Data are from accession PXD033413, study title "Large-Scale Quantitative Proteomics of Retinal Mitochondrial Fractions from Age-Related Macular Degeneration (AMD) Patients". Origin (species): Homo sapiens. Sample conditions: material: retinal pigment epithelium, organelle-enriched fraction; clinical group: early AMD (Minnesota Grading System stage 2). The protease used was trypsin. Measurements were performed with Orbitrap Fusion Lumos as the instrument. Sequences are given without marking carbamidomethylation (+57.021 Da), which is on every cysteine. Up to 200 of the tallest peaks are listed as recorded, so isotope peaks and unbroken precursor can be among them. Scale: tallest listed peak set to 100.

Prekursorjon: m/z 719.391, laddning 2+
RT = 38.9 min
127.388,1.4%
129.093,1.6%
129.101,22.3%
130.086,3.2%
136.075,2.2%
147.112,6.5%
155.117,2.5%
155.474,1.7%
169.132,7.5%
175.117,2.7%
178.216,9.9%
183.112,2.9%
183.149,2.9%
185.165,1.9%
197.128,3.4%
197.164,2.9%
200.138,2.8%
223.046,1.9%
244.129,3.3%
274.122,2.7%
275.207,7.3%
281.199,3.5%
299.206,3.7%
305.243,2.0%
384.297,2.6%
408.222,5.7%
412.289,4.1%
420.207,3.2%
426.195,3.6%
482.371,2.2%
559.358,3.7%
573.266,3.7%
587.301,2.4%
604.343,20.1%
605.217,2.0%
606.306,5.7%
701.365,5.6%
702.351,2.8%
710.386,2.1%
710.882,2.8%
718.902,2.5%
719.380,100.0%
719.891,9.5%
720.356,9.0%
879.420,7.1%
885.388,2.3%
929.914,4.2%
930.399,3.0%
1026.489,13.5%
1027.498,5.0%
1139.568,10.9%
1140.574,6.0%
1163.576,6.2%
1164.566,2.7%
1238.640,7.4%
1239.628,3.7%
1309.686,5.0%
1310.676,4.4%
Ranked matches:
1) KAVLFCLSEDKK (prob. 0.99)
Chemical formula: C64H108N16O19S | Theoretical neutral mass: 1436.7697 Da | Matched intensity: 39% | Organism: Homo sapiens | Measured neutral mass: 1436.767 Da | Order not shown by the fragments: C6-L7, S8-D10
Annotated peaks:
- y_1-H2O, 129.101
- y_8, 1026.489
- y_9, 1139.568
- y_10, 1238.640
- y_2, 275.207
- y_7, 879.420
- y_1, 147.112
- b_10, 1163.576
- y_9 iso1, 1140.574
- y_5, 606.306
- b_7-NH3^2, 408.222
- y_8 iso1, 1027.498
- y_11, 1309.686
- b_4, 412.289
- b_3, 299.206
- b_5, 559.358
- b_3-H2O, 281.199
- int DK, 244.129
- y_1-NH3, 130.086
- b_2-NH3, 183.112
- b_2, 200.138
- prec-NH3^2, 710.882
- int CL, 274.122
- a_4, 384.297
- prec-H2O^2, 710.386